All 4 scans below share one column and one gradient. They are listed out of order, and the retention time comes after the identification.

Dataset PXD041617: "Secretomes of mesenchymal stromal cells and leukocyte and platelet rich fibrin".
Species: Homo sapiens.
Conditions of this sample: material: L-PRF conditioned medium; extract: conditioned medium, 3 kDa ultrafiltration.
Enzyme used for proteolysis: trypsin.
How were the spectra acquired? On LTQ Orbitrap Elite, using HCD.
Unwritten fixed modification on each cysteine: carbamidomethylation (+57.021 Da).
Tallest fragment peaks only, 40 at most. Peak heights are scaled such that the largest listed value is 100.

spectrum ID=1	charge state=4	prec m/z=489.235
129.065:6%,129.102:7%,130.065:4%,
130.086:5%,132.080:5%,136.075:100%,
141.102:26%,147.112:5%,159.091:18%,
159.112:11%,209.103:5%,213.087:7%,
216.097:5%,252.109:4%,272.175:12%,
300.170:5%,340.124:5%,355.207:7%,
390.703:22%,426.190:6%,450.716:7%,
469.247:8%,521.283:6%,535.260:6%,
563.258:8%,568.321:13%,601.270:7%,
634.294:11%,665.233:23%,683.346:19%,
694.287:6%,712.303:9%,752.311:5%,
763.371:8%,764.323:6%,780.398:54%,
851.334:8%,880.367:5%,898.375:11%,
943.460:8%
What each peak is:
y1 +K 147.112
y3 +HA 355.207
y4 +N 469.247
y5 +V 568.321
y6 +D 683.346
y7 +P 780.398
y7^2+ 390.703
y8 +Y 943.460
b2 +IW 300.170
y1-18 129.102
y1-17 130.086
y7-17 763.371
a2 272.175
internal HA 209.103
internal PD 213.087
internal NH 252.109
internal PDVNH 563.258
internal PDVNHA 634.294
immonium Y 136.075
immonium W 159.091
Suggested sequence: IWGNHSSTQYPDVNHAK, probability 99%
Retention time: 28.5 min

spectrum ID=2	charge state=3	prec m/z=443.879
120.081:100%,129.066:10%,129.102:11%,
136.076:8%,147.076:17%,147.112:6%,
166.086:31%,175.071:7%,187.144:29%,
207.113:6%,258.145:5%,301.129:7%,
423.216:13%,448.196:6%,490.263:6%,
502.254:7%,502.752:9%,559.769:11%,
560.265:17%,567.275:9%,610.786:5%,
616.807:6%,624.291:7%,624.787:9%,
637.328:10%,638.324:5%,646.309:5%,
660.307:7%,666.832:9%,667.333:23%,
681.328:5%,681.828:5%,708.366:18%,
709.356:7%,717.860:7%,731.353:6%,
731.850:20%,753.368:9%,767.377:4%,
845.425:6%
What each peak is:
y1 +K 147.112
y5 490.263
y6 +F 637.328
y7 +A 708.366
y8 +H 845.425
y8^2+ 423.216
b2 +SS 175.071
y1-18 129.102
y2-17 258.145
a2 147.076
internal GA 129.066
internal YH 301.129
internal FYH 448.196
immonium F 120.081
immonium Y 136.076
Suggested sequence: SSFYHAFSGAQK, probability 99%
Retention time: 33.2 min

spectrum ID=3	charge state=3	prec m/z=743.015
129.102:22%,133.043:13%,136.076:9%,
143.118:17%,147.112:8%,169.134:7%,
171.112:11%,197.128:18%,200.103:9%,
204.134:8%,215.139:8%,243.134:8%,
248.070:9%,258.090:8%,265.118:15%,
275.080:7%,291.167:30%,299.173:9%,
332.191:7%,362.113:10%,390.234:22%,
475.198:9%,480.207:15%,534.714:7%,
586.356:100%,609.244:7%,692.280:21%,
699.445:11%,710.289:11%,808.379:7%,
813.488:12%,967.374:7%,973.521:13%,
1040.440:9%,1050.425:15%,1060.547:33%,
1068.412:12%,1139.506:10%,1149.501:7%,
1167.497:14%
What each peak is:
y1 +K 147.112
y2 +G 204.134
y3 +S 291.167
y4 +V 390.234
y6 +PV 586.356
y7 +I 699.445
y8 +N 813.488
y9 +C 973.521
y10 +S 1060.547
b4 609.244
b5 +T 710.289
b7 +PC 967.374
b8 +T 1068.412
b8^2+ 534.714
b9 +V 1167.497
y1-18 129.102
b5-18 692.280
b8-18 1050.425
a2 265.118
internal PV-28 169.134
internal PV 197.128
internal SC 248.070
internal PC 258.090
internal CN 275.080
internal SCN 362.113
internal SCNI 475.198
immonium C(cam) 133.043
immonium Y 136.076
Suggested sequence: EYCRTPCTVSCNIPVVSGK, probability 99%
Retention time: 53.1 min

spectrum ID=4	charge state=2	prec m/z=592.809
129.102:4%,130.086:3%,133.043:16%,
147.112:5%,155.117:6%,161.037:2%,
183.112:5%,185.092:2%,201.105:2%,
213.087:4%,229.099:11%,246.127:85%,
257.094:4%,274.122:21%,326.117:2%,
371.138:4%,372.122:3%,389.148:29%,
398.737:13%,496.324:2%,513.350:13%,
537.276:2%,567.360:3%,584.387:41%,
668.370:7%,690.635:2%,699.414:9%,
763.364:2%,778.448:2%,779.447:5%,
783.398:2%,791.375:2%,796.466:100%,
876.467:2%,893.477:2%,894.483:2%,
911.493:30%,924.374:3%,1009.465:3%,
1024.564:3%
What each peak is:
y1 +K 147.112
y4 +PRI 513.350
y5 +A 584.387
y6 +D 699.414
y7 +P 796.466
y7^2+ 398.737
y8 +D 911.493
b2 +CL 274.122
b3 +D 389.148
y1-18 129.102
y1-17 130.086
y4-17 496.324
y5-17 567.360
y7-18 778.448
y7-17 779.447
y8-18 893.477
b3-18 371.138
a1 133.043
a2 246.127
internal DP-28 185.092
internal DP 213.087
internal PDAPR 537.276
Suggested sequence: CLDPDAPRIK, probability 99%
Retention time: 29.5 min